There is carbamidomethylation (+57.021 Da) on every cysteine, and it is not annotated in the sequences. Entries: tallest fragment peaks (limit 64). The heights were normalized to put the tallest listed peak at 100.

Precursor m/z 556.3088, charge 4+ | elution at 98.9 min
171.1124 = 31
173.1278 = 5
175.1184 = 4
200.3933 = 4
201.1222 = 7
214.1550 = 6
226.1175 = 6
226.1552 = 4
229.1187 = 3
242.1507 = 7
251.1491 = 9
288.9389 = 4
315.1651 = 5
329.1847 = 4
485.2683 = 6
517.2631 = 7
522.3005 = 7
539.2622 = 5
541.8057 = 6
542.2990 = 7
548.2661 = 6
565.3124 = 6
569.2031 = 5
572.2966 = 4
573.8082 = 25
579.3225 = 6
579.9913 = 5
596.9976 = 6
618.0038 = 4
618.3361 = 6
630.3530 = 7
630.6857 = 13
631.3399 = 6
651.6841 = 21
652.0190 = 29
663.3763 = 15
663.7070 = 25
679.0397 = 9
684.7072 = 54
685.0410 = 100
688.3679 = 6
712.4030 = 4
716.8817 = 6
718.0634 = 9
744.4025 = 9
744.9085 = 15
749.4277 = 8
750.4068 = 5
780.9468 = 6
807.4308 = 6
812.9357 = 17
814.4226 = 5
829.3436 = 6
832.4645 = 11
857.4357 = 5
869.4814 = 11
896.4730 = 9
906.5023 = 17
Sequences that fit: {"AVVTNLHLLDLHM(ox)QVSLFR": "99%"}
Chemical formula: C100H164N28O27S
Error: +0.9 ppm
Precursor neutral mass: 2221.206 Da
Peak identities:
y17+++ isotope: 685.0410
y17+++: 684.7072
b2: 171.1124
y16+++ isotope: 652.0190
y9++: 573.8082
y16+++: 651.6841
y13++: 812.9357
y12++ isotope: 744.9085
y7-CH4SO: 832.4645
y14++: 869.4814
y7: 896.4730
y12++: 744.4025
y6: 749.4277
y13+++: 542.2990
y8++: 517.2631
y4: 522.3005
y9-CH4SO++: 541.8057
y15+++ isotope: 618.3361
b5: 485.2683
y14+++: 579.9913
internal-VTN: 315.1651
y12-CH4SO++: 712.4030
y15+++: 618.0038
y1: 175.1184
internal-TNL: 329.1847

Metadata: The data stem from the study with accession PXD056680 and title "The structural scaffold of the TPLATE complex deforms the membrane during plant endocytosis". Sample from Arabidopsis thaliana. Proteolytic enzyme: trypsin.